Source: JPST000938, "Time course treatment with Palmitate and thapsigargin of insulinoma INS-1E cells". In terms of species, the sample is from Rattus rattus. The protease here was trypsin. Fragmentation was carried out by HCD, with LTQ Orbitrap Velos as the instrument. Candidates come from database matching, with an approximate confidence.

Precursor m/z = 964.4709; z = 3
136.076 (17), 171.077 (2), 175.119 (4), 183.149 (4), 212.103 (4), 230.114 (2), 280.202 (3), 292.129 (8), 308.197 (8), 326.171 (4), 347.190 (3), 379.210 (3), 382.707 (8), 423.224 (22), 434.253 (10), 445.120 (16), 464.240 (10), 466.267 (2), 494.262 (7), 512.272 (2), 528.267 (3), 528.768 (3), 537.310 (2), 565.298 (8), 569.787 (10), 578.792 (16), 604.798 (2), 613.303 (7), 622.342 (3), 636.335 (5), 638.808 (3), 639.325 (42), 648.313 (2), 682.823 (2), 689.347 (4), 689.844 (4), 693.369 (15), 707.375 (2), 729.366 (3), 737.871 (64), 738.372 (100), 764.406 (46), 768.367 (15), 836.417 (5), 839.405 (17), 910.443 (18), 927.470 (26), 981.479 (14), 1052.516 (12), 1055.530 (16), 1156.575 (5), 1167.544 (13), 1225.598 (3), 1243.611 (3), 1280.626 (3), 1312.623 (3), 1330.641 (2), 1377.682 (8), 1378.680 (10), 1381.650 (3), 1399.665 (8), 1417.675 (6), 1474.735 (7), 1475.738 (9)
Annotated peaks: 136.08: imm(Y), 175.12: y1, 212.10: internal QT-H2O, 230.11: internal QT, 292.13: internal YQ, 308.20: internal PPI, 326.17: internal PID, 379.21: y3, 423.22: internal PPID, 434.25: b1, 494.26: internal PPIDA, 565.30: internal PPIDAA, 639.33: y5, 689.35: y13^2, 689.84: y13^2 iso1, 693.37: b4, 737.87: y14^2, 738.37: y14^2 iso1, 764.41: b5, 768.37: y6, 839.41: y7, 910.44: y8, 927.47: b6, 981.48: y9, 1052.52: y10, 1055.53: b7, 1156.58: b8, 1167.54: y11, 1225.60: b9-H2O, 1243.61: b9, 1280.63: y12, 1312.62: b10-H2O, 1330.64: b10, 1377.68: y13, 1378.68: y13 iso1, 1399.67: b11-H2O, 1417.68: b11, 1474.74: y14, 1475.74: y14 iso1
Peptide: [+304.2054]-ESTAAYQTSSSPPIDAAAAEPYGFR - 0.99
Mods: an iTRAQ 8-plex tag on the N-terminus; Molecular formula: C120[13C]7H191N32[15N]O44; Bond coverage: 20 of 24; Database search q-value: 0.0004